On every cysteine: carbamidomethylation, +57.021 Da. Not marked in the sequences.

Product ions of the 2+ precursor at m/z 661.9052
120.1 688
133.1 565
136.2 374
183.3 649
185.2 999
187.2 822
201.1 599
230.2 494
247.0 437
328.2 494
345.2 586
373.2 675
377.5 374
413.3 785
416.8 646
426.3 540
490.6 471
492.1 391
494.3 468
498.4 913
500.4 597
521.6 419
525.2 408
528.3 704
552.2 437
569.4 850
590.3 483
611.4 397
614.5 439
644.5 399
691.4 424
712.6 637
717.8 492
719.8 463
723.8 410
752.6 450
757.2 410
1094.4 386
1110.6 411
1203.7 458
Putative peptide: SLVVLVTLPPER (90%)
Elemental formula: C61H107N15O17 | Intensity explained: 15% | Bond coverage: 3 of 11 | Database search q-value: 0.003 | Protein: Periplasmic divalent cation tolerance protein (DR_2294, Q9RS33) | Protein positions: 2-13 | Measured neutral mass: 1321.796 Da | Order taken from the database: S1-L2, V3-T7, P9-R12
Interpreted peaks: 183.3 = b2-H2O; 201.1 = b2; 498.4 = y4; 611.4 = y5; 712.6 = y6 or b7

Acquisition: Proteins were cut into peptides with trypsin. Note that fragmentation was by HCD. Fragments were measured at unit resolution, so match them within 0.5 m/z.